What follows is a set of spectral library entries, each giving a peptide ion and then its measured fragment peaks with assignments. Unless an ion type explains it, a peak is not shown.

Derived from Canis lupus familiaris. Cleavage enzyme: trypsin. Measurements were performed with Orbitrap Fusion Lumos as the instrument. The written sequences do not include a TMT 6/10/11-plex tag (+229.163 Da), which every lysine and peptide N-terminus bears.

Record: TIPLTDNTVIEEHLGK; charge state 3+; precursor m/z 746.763
110.07 220 imm. H
230.17 364 whole tag
267.11 106 internal EH
331.13 92 internal TDN
331.22 267 b1+
376.28 266 y1+
378.14 71 internal EEH-H2O
396.15 61 internal EEH
416.31 152 a2+
433.30 999 y2+
444.30 623 b2+
546.38 719 y3+
654.44 363 b4+
683.44 498 y4+
755.49 222 b5+
812.48 149 y5+
846.95 63 b13++
870.51 329 b6+
941.53 260 y6+
984.56 134 b7+
1054.61 231 y7+
1067.59 380 b8-H2O+
1085.60 453 b8+
1184.67 135 b9+
1555.85 72 b12+
Confidence: 99%

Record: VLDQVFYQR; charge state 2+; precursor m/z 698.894
120.08 192 imm. F
136.08 266 imm. Y
158.09 111 y1-NH3+
175.12 514 y1+
230.17 999 whole tag
292.13 134 internal YQ
301.24 323 a1+
303.18 111 y2+
329.24 486 b1+
357.18 126 internal LDQ
442.32 152 b2+
466.24 141 y3+
557.35 831 b3+
596.28 141 y4-NH3+
613.31 153 y4+
685.41 955 b4+
690.38 99 parent-NH3++
712.38 101 y5+
756.48 150 a5+
784.48 673 b5+
840.44 944 y6+
931.54 480 b6+
955.46 139 y7+
1068.55 586 y8+
1094.61 121 b7+
Confidence: 99%